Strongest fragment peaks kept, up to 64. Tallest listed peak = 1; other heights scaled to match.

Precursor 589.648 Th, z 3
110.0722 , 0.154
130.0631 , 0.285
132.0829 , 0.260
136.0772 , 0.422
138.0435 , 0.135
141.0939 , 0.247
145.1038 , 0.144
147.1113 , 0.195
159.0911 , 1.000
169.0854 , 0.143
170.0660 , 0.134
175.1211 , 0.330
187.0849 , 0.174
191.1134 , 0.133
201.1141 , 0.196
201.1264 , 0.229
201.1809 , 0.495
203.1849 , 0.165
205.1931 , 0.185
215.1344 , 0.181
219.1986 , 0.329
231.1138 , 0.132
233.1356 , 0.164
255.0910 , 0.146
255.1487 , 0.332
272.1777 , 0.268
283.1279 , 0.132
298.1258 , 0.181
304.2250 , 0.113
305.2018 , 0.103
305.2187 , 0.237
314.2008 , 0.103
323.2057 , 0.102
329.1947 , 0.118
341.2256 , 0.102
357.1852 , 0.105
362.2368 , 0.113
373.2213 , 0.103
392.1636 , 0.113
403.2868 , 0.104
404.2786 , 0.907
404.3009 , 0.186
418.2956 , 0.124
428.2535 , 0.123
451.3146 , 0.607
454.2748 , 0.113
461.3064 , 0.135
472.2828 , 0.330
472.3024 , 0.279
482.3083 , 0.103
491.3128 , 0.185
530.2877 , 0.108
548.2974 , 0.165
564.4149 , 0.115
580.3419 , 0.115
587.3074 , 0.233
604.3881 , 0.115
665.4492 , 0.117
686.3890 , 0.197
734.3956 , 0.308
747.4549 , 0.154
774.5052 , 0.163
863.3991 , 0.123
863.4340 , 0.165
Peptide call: (+304.21)-VWWQEFDVTPR
Assignment confidence: near certain
Calculated mass: 1765.9095 Da
Explained intensity: 30%
Backbone bonds with an ion: 8 of 10
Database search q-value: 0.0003
Fragment matches: {"immonium W": 159.0911, "y1": 175.1211, "y2-NH3": 255.1487, "y2": 272.1777, "y3": 373.2213, "b1": 404.2786, "y4-H2O": 454.2748, "y4": 472.2828, "y5": 587.3074, "y6": 734.3956, "y7": 863.4340}

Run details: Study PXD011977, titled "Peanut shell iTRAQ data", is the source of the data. Species of origin: Arachis hypogaea. Experimental condition: run type: fraction series; material: shell; extract: high-pH reversed-phase peptide fraction; itraq channels: mixed treatment conditions. Peptides were generated by digestion with trypsin. Mass spectrometer used: TripleTOF 5600.